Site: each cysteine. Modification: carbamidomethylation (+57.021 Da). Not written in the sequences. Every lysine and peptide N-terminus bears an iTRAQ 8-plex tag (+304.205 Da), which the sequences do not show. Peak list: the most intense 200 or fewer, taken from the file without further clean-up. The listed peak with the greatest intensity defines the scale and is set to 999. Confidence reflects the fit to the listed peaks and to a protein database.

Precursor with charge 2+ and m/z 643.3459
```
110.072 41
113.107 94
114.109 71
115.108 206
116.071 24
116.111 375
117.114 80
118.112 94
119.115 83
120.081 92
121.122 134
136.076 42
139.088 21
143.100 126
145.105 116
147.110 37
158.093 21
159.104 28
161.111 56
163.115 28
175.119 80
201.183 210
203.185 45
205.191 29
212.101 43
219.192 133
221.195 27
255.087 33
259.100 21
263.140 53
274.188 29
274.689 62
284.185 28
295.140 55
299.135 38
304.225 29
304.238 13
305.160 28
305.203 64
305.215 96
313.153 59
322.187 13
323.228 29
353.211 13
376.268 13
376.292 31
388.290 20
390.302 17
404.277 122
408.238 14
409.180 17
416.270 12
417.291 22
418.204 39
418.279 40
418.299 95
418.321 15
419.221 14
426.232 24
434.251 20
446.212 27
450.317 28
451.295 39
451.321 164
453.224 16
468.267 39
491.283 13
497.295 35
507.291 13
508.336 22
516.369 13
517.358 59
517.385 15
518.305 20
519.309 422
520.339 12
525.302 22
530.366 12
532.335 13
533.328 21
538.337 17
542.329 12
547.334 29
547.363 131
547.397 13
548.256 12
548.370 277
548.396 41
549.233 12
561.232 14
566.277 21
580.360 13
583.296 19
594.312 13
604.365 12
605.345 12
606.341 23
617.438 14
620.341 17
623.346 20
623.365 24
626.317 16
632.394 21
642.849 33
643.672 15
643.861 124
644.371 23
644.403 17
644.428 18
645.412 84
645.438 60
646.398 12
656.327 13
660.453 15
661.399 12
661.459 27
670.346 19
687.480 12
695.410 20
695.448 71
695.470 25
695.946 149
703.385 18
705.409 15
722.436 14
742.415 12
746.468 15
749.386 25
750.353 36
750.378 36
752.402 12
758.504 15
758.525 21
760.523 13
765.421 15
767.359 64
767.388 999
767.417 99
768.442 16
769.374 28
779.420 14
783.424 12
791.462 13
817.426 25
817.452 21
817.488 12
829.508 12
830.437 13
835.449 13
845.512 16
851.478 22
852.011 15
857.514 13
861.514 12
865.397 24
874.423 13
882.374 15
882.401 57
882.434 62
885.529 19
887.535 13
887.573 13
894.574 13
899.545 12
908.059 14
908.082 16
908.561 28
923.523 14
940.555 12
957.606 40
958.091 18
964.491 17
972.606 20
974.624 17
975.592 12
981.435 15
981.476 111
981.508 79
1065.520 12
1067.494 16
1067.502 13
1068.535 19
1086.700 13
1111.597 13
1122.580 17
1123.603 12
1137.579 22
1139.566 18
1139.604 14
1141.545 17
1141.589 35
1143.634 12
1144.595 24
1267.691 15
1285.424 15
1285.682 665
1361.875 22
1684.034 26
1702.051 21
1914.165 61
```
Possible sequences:
1. VDPSNFFR 95%
Modified residues: only the fixed ones
Molecular formula: C52[13C]7H88N15[15N]O16
Theoretical neutral mass: 1284.6769 Da
Mass error: +0.2 ppm
Intensity explained: 40%
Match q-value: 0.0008
Precursor neutral mass: 1284.677 Da
Order not fixed by the main ion series: P3-S4
Peaks accounted for: y1 = 175.119, y2 = 322.187, y4 = 583.296, y6 = 767.388, y7 = 882.401, b1 = 404.277, b2 = 519.309, b4 = 703.385, b5 = 817.426, b6 = 964.491, y1-NH3 = 158.093, y2-NH3 = 305.160, y4-NH3 = 566.277, y6-H2O = 749.386, y6-NH3 = 750.353, y7-NH3 = 865.397, a1 = 376.292, prec = 1285.682, internal-PSN = 299.135, reporter ion = 113.107, reporter ion = 114.109, reporter ion = 115.108, reporter ion = 116.111, reporter ion = 117.114, reporter ion = 118.112, reporter ion = 119.115, reporter ion = 121.122

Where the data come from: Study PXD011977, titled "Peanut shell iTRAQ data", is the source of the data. This one is from Arachis hypogaea. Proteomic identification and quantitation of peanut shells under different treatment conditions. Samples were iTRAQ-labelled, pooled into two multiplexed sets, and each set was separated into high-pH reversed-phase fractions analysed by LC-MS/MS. Experimental condition: run type: fraction series; material: shell; extract: high-pH reversed-phase peptide fraction; itraq channels: mixed treatment conditions. The peptides result from digestion with trypsin. Instrument | TripleTOF 5600.